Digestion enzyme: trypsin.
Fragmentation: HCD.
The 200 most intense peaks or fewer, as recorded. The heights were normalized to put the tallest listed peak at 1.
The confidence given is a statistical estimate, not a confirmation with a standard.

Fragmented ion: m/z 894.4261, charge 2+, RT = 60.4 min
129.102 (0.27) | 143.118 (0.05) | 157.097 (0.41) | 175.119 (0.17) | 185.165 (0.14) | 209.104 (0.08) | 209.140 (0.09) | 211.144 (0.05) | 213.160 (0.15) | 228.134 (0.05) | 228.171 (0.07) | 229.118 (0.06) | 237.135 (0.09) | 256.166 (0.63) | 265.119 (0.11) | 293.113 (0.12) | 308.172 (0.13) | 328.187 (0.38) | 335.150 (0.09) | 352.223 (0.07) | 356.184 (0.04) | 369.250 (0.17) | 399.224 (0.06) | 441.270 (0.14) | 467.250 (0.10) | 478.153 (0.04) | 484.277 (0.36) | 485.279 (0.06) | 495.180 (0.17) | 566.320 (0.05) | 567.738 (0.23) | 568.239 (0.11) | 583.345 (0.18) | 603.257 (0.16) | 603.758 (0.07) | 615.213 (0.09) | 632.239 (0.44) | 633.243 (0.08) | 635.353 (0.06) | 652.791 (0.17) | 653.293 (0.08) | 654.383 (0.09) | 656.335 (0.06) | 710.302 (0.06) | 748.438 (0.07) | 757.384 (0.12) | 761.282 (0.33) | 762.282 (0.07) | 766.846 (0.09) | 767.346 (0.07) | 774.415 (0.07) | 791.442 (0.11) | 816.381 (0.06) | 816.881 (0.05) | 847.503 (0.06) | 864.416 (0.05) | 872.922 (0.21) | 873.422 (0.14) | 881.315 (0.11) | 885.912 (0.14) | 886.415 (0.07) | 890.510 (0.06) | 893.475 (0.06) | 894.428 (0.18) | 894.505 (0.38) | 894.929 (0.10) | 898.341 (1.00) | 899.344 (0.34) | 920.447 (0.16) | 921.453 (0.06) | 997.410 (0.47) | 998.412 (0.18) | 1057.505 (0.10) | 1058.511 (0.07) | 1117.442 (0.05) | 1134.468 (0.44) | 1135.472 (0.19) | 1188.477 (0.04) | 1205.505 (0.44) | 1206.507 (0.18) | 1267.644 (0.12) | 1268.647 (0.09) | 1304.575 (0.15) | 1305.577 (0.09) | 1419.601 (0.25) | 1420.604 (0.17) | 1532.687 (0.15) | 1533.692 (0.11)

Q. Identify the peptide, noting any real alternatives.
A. [+43.0058]-LVLDVAHVHEHC[+57.0215]C[+57.0215]R
Assignment confidence: 0.99

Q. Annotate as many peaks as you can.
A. 129.102 a_1, 157.097 b_1, 175.119 y_1, 185.165 int(VL-CO), 209.104 int(AH), 209.140 int(HV-CO), 213.160 int(VL), 228.171 a_2, 229.118 int(LD), 237.135 int(HV), 256.166 b_2, 308.172 int(VAH), 328.187 int(VLD), 335.150 y_2, 369.250 b_3, 399.224 int(LDVA), 478.153 y_3-NH3, 484.277 b_4, 485.279 b_4+i, 495.180 y_3, 567.738 y_8(2+), 568.239 y_8(2+)+i, 583.345 b_5, 603.257 y_9(2+), 603.758 y_9(2+)+i, 615.213 y_4-NH3, 632.239 y_4, 633.243 y_4+i, 652.791 y_10(2+), 653.293 y_10(2+)+i, 654.383 b_6, 710.302 y_11(2+), 761.282 y_5, 762.282 y_5+i, 766.846 y_12(2+), 767.346 y_12(2+)+i, 791.442 b_7, 816.381 y_13(2+), 816.881 y_13(2+)+i, 881.315 y_6-NH3, 885.912 prec-NH3(2+), 886.415 prec-NH3(2+)+i, 890.510 b_8, 894.428 prec(2+), 894.929 prec(2+)+i, 898.341 y_6, 899.344 y_6+i, 997.410 y_7, 998.412 y_7+i, 1117.442 y_8-NH3, 1134.468 y_8, 1135.472 y_8+i, 1188.477 y_9-NH3, 1205.505 y_9, 1206.507 y_9+i, 1304.575 y_10, 1305.577 y_10+i, 1419.601 y_11, 1420.604 y_11+i, 1532.687 y_12, 1533.692 y_12+i